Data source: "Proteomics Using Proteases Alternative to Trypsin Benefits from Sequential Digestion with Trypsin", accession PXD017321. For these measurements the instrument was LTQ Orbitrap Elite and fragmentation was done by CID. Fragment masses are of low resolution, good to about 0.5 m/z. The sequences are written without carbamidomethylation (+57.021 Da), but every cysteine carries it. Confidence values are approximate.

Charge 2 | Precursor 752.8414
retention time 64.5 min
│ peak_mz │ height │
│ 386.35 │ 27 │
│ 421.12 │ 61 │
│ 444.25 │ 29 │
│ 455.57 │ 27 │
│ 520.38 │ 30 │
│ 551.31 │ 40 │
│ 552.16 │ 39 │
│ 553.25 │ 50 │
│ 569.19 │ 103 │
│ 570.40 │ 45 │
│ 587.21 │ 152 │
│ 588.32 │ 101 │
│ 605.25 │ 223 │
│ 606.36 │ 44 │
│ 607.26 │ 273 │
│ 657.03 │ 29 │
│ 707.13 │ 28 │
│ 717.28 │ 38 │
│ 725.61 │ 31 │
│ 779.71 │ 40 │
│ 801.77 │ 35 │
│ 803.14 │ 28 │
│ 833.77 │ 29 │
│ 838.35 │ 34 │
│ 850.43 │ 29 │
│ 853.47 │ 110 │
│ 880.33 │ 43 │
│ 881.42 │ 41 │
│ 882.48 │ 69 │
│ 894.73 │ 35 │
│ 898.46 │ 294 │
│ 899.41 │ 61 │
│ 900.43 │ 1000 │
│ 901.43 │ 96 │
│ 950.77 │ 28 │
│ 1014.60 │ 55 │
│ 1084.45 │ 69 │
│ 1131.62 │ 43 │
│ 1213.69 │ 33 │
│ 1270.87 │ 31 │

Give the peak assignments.
* 421.12 = y4
* 607.26 = y6 +SV
* 900.43 = y9 +PPV
* 1014.60 = y10 +N
* 605.25 = b6
* 898.46 = b9 +PPV
* 1213.69 = b12 +SVE
* 882.48 = y9-H2O
* 587.21 = b6-H2O
* 880.33 = b9-H2O
* 606.36 = b6 iso1
* 899.41 = b9 iso1
* 901.43 = y9 iso1

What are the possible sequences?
{"NTSTSNPPVSVEGSE": "99%"}

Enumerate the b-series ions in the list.
b6, b9 and b12.